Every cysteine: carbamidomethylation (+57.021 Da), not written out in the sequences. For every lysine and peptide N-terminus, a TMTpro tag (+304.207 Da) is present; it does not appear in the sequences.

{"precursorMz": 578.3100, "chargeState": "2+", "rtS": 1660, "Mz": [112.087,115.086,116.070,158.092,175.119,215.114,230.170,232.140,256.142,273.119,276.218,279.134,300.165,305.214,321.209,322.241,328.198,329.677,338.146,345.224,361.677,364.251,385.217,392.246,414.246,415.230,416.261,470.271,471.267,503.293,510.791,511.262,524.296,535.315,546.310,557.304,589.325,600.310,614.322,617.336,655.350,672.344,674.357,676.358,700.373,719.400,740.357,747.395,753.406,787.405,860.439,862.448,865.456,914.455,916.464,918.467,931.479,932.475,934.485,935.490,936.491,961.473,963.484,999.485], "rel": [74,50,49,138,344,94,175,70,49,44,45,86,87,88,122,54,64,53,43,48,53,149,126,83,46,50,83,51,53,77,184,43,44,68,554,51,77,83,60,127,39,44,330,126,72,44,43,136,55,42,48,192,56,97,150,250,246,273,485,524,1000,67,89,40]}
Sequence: SM(ox)NSALGR - very high, 99%
PTMs: oxidation on M2
Elemental formula: C40[13C]7H83N13[15N]2O16S
Bonds covered: 7 of 7
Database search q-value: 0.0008
Source protein: Aminoacyl tRNA synthase complex-interacting multifunctional protein 2 (Aimp2, Q8R010)
Location: 258-265
Taxon: Mus musculus
Precursor neutral mass: 1154.605 Da
Assignments: {"prec-CH4SO++": 546.31, "y1": 175.12, "a1": 364.25, "y1-NH3": 158.09, "b5-CH4SO": 747.40, "y6": 617.34, "b4-CH4SO": 676.36, "y2-NH3": 215.11, "b7-H2O": 963.48, "intact tag": 305.21, "y6-H2O++": 300.17, "b1": 392.25, "y6-NH3": 600.31, "y4": 416.26, "b3-CH4SO": 589.33, "y5": 503.29, "immonium R-NH3": 112.09, "y7-CH4SO": 700.37, "y2": 232.14, "y3-NH3": 328.20, "y3": 345.22, "b4": 740.36}

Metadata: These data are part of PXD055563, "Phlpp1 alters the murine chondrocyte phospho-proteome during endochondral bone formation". Source species: Mus musculus. Sample conditions: material: chondrocytes; extract: total protein (unenriched); fraction: 09. Digestion was done with trypsin. Data acquired on Orbitrap Fusion Lumos.